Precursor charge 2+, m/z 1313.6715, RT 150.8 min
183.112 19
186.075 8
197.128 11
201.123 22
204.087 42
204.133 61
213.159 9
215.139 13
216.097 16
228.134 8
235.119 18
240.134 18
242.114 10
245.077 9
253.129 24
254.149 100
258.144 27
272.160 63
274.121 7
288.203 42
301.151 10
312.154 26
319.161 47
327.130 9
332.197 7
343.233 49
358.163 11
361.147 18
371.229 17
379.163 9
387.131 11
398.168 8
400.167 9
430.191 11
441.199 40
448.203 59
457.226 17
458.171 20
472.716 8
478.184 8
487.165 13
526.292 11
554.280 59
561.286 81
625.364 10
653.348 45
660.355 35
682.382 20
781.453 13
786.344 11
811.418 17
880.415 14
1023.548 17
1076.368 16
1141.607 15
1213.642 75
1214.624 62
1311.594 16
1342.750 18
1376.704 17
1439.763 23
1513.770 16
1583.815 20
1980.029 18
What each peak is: 204.133 y(2) | 319.161 y(3) | 448.203 y(4) | 561.286 y(5) | 660.355 y(6) | 201.123 b(2) | 272.160 b(3) | 371.229 b(4) | 301.151 y(3)-H2O | 430.191 y(4)-H2O | 183.112 b(2)-H2O | 254.149 b(3)-H2O | 343.233 a(4) | 216.097 internal GGT | 240.134 internal SAV-H2O | 258.144 internal SAV | 312.154 internal PVD | 358.163 internal DEI | 379.163 internal YGGT | 441.199 internal PVDE | 457.226 internal VDEI | 554.280 internal PVDEI | 653.348 internal PVDEIV
Rank 1: LSAVYGGTYMLEKPVDEIVIEDGK (highly likely)
Elemental formula: C118H188N26O39S
Precursor error: +1.4 ppm
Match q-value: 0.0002
Source protein: Rab GDP dissociation inhibitor (G4VC25)
Taxon: Schistosoma mansoni
Residues whose order the peaks leave open: L1-S2, Y5-I18, G23-K24

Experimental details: The biological material was derived from Schistosoma mansoni. Proteins were proteolysed with trypsin.